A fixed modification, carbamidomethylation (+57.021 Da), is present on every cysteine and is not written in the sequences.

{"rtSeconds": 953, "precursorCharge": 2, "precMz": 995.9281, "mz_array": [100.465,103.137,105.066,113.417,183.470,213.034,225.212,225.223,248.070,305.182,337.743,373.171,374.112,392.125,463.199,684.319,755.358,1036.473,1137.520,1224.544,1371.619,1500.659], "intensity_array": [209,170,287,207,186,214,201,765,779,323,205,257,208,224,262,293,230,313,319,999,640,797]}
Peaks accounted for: b2+ = 248.07 | y3+ = 305.18 | internal SGVE = 373.17 | b4-H2O+ = 374.11 | b4+ = 392.13 | y6+ = 684.32 | y7+ = 755.36 | y10+ = 1036.47 | y11+ = 1137.52 | y12+ = 1224.54 | y13+ = 1371.62 | y14+ = 1500.66
Possible peptides:
  SCSGVEFSTSGHAYTDTGK (99%)
Modified residues: only the fixed ones | Elemental formula: C82H123N23O33S | Precursor error: +2.1 ppm | Intensity explained: 67% | Bonds covered: 10 of 18 | Observed mass: 1989.842 Da | Residues whose order the peaks leave open: S1-C2, S3-G4, S10-H12, Y14-D16, T17-K19

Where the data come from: This sample is of Mus musculus origin. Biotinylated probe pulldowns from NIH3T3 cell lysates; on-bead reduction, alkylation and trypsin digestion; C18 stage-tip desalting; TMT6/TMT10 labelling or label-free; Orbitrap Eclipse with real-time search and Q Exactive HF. The enzyme used for digestion was trypsin. The experiment used HCD for fragmentation.